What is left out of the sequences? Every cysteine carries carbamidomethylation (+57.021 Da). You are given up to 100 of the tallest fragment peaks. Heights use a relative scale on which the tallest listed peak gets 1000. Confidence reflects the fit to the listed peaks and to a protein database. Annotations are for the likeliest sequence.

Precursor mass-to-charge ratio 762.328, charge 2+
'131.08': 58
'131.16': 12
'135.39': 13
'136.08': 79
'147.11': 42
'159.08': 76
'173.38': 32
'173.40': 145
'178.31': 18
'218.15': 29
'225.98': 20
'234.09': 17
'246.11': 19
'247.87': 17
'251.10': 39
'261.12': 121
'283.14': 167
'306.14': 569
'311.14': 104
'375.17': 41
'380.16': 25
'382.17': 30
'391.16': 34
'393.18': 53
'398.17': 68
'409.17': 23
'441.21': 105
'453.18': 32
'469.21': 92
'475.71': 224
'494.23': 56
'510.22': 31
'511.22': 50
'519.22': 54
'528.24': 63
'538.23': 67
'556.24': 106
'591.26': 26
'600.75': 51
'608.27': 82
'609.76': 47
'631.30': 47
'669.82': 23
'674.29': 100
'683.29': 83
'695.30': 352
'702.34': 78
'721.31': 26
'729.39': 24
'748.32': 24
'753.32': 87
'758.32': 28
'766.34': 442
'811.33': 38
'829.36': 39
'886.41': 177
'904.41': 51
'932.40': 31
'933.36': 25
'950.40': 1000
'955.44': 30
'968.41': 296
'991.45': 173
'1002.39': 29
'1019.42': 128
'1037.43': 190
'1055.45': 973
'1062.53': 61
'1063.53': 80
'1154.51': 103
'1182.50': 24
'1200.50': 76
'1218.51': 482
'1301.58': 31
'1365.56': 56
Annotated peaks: a2 = 131.08; imm Y = 136.08; y1 = 147.11; b2 = 159.08; y2 = 218.15; int(YS) = 251.10; int(FY-CO) = 283.14; b3 = 306.14; int(FY) = 311.14; int(FYS-H2O) = 380.16; int(AFY) = 382.17; int(FYS) = 398.17; a4 = 441.21; int(YSW[Oxidation]) = 453.18; b4 = 469.21; y8-H2O++ = 475.71; y4 = 494.23; y9-H2O++ = 519.22; a5 = 528.24; b5-H2O = 538.23; b5 = 556.24; y10-H2O++ = 600.75; y5 = 608.27; y10++ = 609.76; y6-CH4SO = 631.30; y11-H2O++ = 674.29; y11++ = 683.29; y6 = 695.30; y7-CH4SO = 702.34; y7-H2O = 748.32; prec-H2O++ = 753.32; b6 = 758.32; y7 = 766.34; b7-H2O = 811.33; b7 = 829.36; y8-CH4SO = 904.41; y8-H2O = 950.40; y8 = 968.41; y9-CH4SO = 991.45; y9-H2O = 1037.43; y9 = 1055.45; y10-CH4SO = 1154.51; y10-H2O = 1200.50; y10 = 1218.51; y11-CH4SO = 1301.58
Proposed peptide: SAFYSW[Oxidation]ASNM[Oxidation]EAK (strong)
Matched intensity: 83%
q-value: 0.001
Source protein: cytochrome-c oxidase (ctaC2, A0A0D8FR91)
Taxon: Ferrimicrobium acidiphilum
Neutral mass: 1522.641 Da
Order taken from the database: S1-A2, M10-E11

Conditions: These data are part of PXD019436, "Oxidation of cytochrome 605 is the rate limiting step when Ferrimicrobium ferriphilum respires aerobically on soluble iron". Origin (species): Ferrimicrobium acidiphilum DSM 19497. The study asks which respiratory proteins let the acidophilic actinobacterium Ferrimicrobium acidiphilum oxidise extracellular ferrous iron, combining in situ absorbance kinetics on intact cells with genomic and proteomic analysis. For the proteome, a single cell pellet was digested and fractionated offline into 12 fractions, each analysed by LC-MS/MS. Sample details: run type: fraction series; strain: DSM 19497; material: cells; fraction: basic reverse phase fraction 11. The proteins underwent trypsin digestion. Spectra from Orbitrap Fusion, fragmentation method HCD.